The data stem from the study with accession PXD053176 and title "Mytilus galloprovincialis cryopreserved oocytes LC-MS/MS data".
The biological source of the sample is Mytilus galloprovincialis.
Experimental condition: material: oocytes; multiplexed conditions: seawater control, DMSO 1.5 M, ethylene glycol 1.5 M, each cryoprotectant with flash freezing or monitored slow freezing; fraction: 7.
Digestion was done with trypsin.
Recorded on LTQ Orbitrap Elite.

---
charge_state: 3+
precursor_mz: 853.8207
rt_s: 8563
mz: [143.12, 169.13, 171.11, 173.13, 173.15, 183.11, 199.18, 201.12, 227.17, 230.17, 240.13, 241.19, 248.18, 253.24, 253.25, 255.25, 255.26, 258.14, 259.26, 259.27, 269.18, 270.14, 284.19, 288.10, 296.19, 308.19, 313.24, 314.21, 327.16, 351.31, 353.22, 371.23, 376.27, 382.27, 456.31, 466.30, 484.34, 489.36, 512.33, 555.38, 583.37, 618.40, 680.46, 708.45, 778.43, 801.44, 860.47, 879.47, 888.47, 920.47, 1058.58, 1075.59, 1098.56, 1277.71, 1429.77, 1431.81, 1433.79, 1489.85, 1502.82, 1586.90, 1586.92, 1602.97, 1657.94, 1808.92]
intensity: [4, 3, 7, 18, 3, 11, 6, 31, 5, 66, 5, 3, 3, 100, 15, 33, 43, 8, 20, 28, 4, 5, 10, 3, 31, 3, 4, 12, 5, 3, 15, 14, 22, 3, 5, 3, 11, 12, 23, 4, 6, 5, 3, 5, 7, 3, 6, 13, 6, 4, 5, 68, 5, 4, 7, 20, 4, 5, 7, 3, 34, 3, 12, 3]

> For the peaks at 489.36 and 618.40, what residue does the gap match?
The interval measures 129.04 and matches glutamate (E), residue mass 129.04.

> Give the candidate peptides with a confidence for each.
* ISLLGLSSMAPGK(tmt)PVTC(cam)EIK(tmt) (0.99)

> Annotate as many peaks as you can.
173.13 = a2, 183.11 = b2-H2O, 201.12 = b2, 230.17 = cleaved tag, 240.13 = internal-GLS-H2O, 258.14 = internal-GLS, 284.19 = internal-LLG, 296.19 = b3-H2O, 314.21 = b3, 371.23 = internal-SLLG, 376.27 = y1, 466.30 = b5-H2O, 489.36 = y2, 512.33 = internal-PGK(tmt), 583.37 = internal-APGK(tmt), 618.40 = y3, 708.45 = internal-PGK(tmt)PV, 778.43 = y4, 879.47 = y5, 1075.59 = y7, 1586.92 = y10

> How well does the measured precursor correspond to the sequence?
Error -7.0 ppm vs. calculated m/z 853.8267.

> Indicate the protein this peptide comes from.
Aconitate hydratase, mitochondrial (MGAL_10B008954, A0A8B6CGZ3), residues 726 to 745.

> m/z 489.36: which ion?
m/z 489.36 = y2; the last 2 residues (IK), charge 1+.

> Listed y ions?
y1, y2, y3, y4, y5, y7 and y10.